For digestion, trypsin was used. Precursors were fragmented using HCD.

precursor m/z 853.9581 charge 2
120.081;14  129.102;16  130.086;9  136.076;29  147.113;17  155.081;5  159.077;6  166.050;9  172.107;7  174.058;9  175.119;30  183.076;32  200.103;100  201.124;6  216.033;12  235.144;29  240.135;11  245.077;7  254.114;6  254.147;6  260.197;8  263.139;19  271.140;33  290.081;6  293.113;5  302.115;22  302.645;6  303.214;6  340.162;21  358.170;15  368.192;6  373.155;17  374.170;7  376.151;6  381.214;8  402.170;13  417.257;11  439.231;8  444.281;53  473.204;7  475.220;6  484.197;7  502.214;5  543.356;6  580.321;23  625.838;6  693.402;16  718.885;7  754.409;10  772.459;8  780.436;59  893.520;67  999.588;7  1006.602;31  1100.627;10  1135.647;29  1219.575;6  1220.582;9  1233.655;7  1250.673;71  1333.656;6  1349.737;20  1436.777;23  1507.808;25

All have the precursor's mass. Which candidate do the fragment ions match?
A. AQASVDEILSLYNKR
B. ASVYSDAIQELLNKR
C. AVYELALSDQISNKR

Option A.

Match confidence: confident
Peaks accounted for: {"imm Y": 136.076, "int(AS)": 159.077, "a2": 172.107, "y1": 175.119, "b2-NH3": 183.076, "b2": 200.103, "int(LS)": 201.124, "int(DE)": 245.077, "b3-NH3": 254.114, "b3": 271.140, "y2": 303.214, "b4-H2O": 340.162, "b4": 358.170, "y3": 417.257, "b5-H2O": 439.231, "y4": 580.321, "y10^2+": 625.838, "y5": 693.402, "y12^2+": 718.885, "y13^2+": 754.409, "y6": 780.436, "y7": 893.520, "y8": 1006.602, "y9": 1135.647, "y10-NH3": 1233.655, "y10": 1250.673, "y11": 1349.737, "y12": 1436.777, "y13": 1507.808}